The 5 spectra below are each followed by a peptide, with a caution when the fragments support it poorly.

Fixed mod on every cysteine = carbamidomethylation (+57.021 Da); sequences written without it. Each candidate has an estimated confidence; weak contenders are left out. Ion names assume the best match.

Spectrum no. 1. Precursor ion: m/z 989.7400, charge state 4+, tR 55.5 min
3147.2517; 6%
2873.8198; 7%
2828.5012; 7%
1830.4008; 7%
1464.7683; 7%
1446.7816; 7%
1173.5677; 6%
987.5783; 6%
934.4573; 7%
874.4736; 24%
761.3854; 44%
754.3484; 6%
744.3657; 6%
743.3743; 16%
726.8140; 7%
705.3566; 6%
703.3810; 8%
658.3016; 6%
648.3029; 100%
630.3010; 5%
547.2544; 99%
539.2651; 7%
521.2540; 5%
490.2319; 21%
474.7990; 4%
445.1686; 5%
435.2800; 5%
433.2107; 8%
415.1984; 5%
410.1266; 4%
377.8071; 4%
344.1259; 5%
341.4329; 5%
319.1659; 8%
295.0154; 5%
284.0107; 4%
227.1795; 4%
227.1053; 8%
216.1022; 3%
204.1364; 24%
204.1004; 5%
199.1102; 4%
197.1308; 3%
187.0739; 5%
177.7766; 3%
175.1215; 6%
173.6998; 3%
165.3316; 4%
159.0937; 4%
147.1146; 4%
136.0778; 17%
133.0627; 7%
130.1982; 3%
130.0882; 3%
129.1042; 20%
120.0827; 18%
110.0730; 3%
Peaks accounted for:
- y1, 147.1146
- y2, 204.1364
- y3, 319.1659
- y4, 433.2107
- y5, 490.2319
- y6, 547.2544
- y7, 648.3029
- y8, 761.3854
- y9, 874.4736
- y1-18, 129.1042
- y1-17, 130.0882
- y4-18, 415.1984
- y8-18, 743.3743
- y8-17, 744.3657
- internal-PE-28, 199.1102
- internal-SQ, 216.1022
- internal-PE, 227.1053
- internal-LL, 227.1795
- internal-GGND, 344.1259
- immonium H, 110.0730
- immonium F, 120.0827
- immonium Y, 136.0778
Best match: VKCEQELGFKGHTSGVSQVCFLPESYLLLTGGNDGK at M+1 [0.30] or VKCEQELGFKGHTSGVSQ(+0.98)VCFLPESYLLLTGGNDGK [0.30] or VKCEQ(+0.98)ELGFKGHTSGVSQVCFLPESYLLLTGGNDGK [0.30]

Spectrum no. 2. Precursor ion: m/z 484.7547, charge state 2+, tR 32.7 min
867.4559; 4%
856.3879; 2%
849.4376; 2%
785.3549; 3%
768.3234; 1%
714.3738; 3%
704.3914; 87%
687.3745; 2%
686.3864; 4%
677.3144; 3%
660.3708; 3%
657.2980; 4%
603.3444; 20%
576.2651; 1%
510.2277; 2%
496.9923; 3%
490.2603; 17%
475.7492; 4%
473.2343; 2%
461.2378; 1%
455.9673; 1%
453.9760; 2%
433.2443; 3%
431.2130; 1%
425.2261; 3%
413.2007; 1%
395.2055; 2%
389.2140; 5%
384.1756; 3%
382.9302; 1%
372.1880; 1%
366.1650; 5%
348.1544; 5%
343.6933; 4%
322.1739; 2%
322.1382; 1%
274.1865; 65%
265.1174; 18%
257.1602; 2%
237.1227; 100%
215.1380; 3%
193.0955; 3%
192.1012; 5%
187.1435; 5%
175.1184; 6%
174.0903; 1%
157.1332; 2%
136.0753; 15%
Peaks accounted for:
- y1, 175.1184
- y2, 274.1865
- y3, 389.2140
- y4, 490.2603
- y5, 603.3444
- y6, 704.3914
- y7, 867.4559
- b2, 265.1174
- b3, 366.1650
- y2-17, 257.1602
- y3-17, 372.1880
- y4-17, 473.2343
- y6-18, 686.3864
- y6-18^2+, 343.6933
- y7-18, 849.4376
- y7-18^2+, 425.2261
- b3-18, 348.1544
- b4-18, 461.2378
- b6-18, 677.3144
- a2, 237.1227
- precursor-18^2+, 475.7492
- internal-TL-28, 187.1435
- internal-TL, 215.1380
- internal-TLTD, 431.2130
- immonium Y, 136.0753
Best match: TYTLTDVR [0.99]

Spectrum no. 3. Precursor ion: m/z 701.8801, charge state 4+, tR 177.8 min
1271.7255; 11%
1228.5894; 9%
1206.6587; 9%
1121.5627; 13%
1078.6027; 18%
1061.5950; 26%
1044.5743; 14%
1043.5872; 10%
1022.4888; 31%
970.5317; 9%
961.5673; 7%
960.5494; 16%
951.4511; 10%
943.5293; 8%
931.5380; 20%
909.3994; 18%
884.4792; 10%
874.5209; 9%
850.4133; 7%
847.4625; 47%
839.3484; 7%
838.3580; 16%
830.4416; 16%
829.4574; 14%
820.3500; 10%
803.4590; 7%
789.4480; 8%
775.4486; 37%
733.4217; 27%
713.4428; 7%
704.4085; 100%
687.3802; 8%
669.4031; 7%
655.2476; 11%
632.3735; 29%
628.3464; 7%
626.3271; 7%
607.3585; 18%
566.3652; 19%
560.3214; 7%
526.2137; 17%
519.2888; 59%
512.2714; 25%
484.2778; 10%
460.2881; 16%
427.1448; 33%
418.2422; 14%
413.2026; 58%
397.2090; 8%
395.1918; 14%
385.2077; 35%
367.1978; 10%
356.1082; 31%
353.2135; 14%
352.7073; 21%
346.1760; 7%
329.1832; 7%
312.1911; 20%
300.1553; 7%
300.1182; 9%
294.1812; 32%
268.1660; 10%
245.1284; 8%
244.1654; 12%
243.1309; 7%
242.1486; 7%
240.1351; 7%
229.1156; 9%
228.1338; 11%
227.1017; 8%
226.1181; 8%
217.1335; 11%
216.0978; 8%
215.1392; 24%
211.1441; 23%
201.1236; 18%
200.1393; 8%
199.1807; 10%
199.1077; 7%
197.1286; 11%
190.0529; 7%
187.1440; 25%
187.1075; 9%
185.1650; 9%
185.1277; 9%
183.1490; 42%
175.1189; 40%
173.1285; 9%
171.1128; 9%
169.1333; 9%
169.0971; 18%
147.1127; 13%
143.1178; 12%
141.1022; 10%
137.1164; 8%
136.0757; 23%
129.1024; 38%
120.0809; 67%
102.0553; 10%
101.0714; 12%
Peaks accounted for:
- y1, 175.1189
- y4, 418.2422
- y5, 519.2888
- y6, 632.3735
- y7, 733.4217
- y8, 847.4625
- y9, 960.5494
- y10, 1061.5950
- y12, 1271.7255
- y16^2+, 829.4574
- b3, 300.1182
- b4, 413.2026
- b5, 512.2714
- y8-17, 830.4416
- y9-17, 943.5293
- y10-18, 1043.5872
- y10-17, 1044.5743
- b4-18, 395.1918
- a4, 385.2077
- a5, 484.2778
- internal-PIT-18, 294.1812
- internal-PIT, 312.1911
- internal-TLN, 329.1832
- immonium Q, 101.0714
- immonium E, 102.0553
Best match: (-17.03)-QSTLVIAEHANDSLAPITLNTITAATR [0.99]

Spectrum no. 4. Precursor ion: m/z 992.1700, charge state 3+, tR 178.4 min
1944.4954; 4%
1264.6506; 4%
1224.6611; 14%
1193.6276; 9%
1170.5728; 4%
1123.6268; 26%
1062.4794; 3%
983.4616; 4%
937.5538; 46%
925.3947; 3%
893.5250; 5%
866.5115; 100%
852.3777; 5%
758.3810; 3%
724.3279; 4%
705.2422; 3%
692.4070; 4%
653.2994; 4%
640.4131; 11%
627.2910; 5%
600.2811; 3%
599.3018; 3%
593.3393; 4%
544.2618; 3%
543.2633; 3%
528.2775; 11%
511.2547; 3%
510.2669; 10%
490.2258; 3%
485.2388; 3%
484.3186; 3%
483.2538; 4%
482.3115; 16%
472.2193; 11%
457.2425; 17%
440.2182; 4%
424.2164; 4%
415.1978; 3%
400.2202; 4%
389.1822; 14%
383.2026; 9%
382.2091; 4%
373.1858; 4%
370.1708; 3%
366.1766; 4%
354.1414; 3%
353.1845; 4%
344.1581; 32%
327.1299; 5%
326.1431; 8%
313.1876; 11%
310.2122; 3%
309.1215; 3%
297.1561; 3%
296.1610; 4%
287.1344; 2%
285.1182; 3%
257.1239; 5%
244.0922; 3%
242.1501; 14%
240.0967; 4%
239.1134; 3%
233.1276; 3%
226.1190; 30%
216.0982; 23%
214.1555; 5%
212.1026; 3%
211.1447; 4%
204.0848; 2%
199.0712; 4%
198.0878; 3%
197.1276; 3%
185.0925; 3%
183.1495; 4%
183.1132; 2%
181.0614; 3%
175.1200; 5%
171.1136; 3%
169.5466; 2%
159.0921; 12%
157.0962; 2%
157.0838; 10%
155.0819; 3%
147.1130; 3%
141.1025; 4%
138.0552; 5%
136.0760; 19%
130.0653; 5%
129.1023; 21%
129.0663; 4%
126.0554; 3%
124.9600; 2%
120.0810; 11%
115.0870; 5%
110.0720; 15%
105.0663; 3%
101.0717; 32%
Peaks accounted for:
- y5, 484.3186
- y6, 640.4131
- y8, 866.5115
- y9, 937.5538
- y10, 1123.6268
- y11, 1224.6611
- b2, 216.0982
- b3, 344.1581
- b4, 457.2425
- b5, 528.2775
- y2-18, 157.0962
- b2-18, 198.0878
- b2-17, 199.0712
- b3-18, 326.1431
- b3-17, 327.1299
- b4-17, 440.2182
- b5-18, 510.2669
- b5-17, 511.2547
- internal-PL-28, 183.1495
- internal-PL, 211.1447
- internal-QL-28, 214.1555
- internal-PQ, 226.1190
- internal-QL, 242.1501
- internal-QQ, 257.1239
- internal-APQ, 297.1561
- internal-PLV, 310.2122
- internal-QLA, 313.1876
- internal-PER, 383.2026
- internal-PQY, 389.1822
- internal-GQQT, 415.1978
- internal-PERPL, 593.3393
- internal-PERPLV, 692.4070
- internal-PQYTYA, 724.3279
- immonium Q, 101.0717
- immonium Y, 136.0760
- immonium W, 159.0921
Best match: SQQLAPQYTYAQGGQQTWAPERPLVGV at M+1 [0.90]

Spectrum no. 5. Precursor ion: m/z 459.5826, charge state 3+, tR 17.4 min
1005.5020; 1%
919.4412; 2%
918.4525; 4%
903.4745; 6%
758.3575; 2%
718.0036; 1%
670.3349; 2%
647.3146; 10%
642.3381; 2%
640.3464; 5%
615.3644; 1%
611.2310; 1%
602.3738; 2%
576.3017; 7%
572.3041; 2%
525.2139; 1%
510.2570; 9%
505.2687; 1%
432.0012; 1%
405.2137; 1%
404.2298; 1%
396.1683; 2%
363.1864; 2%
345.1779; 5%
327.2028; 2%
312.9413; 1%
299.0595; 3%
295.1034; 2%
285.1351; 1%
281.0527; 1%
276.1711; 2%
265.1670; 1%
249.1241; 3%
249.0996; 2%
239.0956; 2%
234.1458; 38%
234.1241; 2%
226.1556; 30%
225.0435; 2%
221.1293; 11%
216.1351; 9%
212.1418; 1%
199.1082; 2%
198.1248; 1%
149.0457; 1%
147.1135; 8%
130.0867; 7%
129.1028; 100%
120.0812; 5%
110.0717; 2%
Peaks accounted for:
- y1, 147.1135
- y2, 234.1458
- y3, 363.1864
- y4, 510.2570
- y5, 647.3146
- y7, 903.4745
- y9^2+, 576.3017
- y10^2+, 640.3464
- b2, 226.1556
- b3, 327.2028
- b5, 602.3738
- b9^2+, 572.3041
- y1-18, 129.1028
- y1-17, 130.0867
- y2-18, 216.1351
- y3-18, 345.1779
- y6-17, 758.3575
- internal-TF-28, 221.1293
- internal-TF, 249.1241
- internal-FK, 276.1711
- internal-HF, 285.1351
- internal-FKQ, 404.2298
- immonium H, 110.0717
- immonium F, 120.0812
Best match: PKTFKQHFESK [0.99]

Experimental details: The sample analysed here came from Homo sapiens. Fragmentation by HCD.